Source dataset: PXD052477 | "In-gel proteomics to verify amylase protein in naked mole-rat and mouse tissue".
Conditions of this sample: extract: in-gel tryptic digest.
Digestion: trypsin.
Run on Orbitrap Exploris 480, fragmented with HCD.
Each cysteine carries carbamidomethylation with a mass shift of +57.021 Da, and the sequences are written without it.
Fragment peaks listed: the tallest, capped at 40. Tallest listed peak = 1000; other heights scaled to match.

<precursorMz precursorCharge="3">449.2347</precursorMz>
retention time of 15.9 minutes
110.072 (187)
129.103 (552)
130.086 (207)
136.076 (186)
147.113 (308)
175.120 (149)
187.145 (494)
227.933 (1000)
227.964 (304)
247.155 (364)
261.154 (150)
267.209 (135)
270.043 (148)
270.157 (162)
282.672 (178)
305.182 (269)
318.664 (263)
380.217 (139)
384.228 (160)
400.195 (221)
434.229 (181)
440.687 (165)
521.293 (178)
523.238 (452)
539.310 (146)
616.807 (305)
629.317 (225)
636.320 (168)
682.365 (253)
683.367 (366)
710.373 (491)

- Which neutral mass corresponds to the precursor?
  1344.682 Da. Working: subtract the proton mass 1.00728 from the m/z, then multiply by 3.

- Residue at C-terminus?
  It is lysine (K).

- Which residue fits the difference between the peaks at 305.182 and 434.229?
  The spacing of 129.047 matches glutamate (E), whose residue mass is 129.043.

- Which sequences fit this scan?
  #1 LNRHN(deam)YIEGTK	0.85
#2 LN(deam)RHNYIEGTK	0.10
Same sequence; the site is what is uncertain.

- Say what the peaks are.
  147.11 = y1, 305.18 = y3, 434.23 = y4, 710.37 = y6, 616.81 = y10²⁺, 521.29 = b4, 261.15 = b4²⁺, 636.32 = b5, 318.66 = b5²⁺, 400.20 = b6²⁺, 129.10 = y1-H2O, 130.09 = y1-NH3, 523.24 = internal-NRHN(deam), 110.07 = immonium H, 136.08 = immonium Y